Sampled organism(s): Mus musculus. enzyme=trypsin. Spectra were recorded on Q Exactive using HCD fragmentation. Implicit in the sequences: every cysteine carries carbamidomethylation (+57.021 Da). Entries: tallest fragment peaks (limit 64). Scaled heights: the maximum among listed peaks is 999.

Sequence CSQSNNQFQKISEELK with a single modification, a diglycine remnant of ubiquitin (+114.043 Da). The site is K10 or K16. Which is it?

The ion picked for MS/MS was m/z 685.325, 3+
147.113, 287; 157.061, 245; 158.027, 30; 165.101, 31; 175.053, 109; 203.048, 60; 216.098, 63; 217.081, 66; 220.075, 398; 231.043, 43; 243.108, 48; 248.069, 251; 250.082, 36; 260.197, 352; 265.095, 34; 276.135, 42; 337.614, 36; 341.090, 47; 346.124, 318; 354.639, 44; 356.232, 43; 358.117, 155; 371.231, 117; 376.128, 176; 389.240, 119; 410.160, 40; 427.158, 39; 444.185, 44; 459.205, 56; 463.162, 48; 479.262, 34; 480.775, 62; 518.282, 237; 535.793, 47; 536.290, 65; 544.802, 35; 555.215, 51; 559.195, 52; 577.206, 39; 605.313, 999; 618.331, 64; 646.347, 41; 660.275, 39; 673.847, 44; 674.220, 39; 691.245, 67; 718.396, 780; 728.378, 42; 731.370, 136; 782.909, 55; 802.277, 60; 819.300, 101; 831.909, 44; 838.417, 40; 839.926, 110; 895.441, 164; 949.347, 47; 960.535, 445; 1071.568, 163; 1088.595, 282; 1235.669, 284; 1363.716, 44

Fits K10, not K16: y2 at 260.197, y5 at 605.313 and y6 at 718.396. The site is K10: CSQSNNQFQK[+114.0429]ISEELK.

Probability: 99%
Fragment annotation:
* 147.11 = y1
* 260.20 = y2
* 389.24 = y3
* 518.28 = y4
* 605.31 = y5
* 718.40 = y6
* 960.54 = y7
* 480.78 = y7++
* 1088.60 = y8
* 544.80 = y8++
* 1235.67 = y9
* 618.33 = y9++
* 1363.72 = y10
* 839.93 = y13++
* 248.07 = b2
* 376.13 = b3
* 463.16 = b4
* 577.21 = b5
* 691.25 = b6
* 819.30 = b7
* 371.23 = y3-H2O
* 1071.57 = y8-NH3
* 535.79 = y8-H2O++
* 536.29 = y8-NH3++
* 673.85 = y10-NH3++
* 895.44 = y14-NH3++
* 358.12 = b3-H2O
* 559.20 = b5-H2O
* 674.22 = b6-NH3
* 802.28 = b7-NH3
* 949.35 = b8-NH3
* 660.28 = b10-NH3++
* 220.08 = a2
* 216.10 = int. SQ
* 217.08 = int. SE
* 243.11 = int. NQ
* 276.14 = int. QF
* 346.12 = int. SEE
* 444.19 = int. QSNN
* 459.21 = int. ISEE